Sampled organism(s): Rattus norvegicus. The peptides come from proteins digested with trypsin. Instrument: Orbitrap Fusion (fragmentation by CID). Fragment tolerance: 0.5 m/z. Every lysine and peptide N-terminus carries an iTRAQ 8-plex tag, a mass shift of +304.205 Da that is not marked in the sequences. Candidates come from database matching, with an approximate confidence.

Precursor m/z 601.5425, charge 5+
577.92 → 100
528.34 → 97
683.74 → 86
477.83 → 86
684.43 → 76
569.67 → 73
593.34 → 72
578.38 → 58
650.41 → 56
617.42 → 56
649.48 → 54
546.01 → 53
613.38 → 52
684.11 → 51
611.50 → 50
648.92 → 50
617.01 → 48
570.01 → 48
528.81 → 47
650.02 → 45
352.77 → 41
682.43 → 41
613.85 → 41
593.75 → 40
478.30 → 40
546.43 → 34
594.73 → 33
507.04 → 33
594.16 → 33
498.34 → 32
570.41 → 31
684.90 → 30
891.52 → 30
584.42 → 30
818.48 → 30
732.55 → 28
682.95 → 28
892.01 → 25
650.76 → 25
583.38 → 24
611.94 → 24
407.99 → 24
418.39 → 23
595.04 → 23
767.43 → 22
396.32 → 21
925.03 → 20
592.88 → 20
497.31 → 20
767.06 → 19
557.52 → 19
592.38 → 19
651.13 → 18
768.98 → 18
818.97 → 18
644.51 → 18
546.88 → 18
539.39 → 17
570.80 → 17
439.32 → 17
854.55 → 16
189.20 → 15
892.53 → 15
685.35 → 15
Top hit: N(deam)LADKAPSMVAAAVTYSKPR
Confidence in the match: 50%
Close rivals: NLADKAPSMVAAAVTYSKPR as its M+1 isotope, probability 40%
Deamidation and a 13C precursor both add about 1 Da.
Protein: ATP synthase F(0) complex subunit g, mitochondrial (Atp5mg, Q6PDU7)
Location: 7-26
Taxon: Rattus norvegicus
Precursor neutral mass: 3002.676 Da
Assigned peaks (best match): 396.32 = y4^2; 611.94 = b6^2; 684.43 = y10^2; 818.97 = b10^2; 854.55 = b11^2; 891.52 = y14^2